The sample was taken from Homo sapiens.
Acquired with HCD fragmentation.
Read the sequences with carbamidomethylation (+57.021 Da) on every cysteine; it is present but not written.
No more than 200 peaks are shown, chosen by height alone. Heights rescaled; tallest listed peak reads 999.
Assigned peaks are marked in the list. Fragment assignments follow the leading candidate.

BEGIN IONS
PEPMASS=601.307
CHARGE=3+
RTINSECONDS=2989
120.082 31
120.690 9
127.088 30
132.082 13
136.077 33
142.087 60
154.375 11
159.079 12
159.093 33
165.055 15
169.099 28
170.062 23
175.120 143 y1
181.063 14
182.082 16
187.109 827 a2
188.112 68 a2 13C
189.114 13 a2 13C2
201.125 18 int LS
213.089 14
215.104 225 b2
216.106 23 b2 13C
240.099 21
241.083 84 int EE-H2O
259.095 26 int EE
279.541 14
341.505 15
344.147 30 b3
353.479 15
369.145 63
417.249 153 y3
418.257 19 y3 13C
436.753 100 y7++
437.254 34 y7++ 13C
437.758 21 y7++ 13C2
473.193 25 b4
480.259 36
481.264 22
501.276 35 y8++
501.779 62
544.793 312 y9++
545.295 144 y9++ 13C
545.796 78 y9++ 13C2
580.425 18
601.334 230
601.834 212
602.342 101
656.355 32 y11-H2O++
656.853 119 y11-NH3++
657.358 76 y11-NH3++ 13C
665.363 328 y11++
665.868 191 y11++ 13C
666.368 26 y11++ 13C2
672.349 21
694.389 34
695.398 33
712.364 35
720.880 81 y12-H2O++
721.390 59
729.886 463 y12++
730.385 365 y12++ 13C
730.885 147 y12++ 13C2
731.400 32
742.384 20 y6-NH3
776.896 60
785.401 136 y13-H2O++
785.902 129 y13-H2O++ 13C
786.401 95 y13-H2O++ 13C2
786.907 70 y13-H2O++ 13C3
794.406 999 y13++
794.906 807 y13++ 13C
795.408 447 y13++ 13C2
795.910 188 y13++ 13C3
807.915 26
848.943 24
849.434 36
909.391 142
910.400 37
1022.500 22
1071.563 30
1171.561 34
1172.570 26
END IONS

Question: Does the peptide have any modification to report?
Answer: Yes, as follows: deamidation on N1.

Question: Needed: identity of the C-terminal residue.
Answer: Arginine, symbol R.

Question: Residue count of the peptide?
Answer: A total of 15 residues.

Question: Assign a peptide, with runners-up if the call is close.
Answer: N(deam)VEEQLSEIRADLER, probability 99%

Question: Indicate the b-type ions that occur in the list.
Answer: b2, b3 and b4.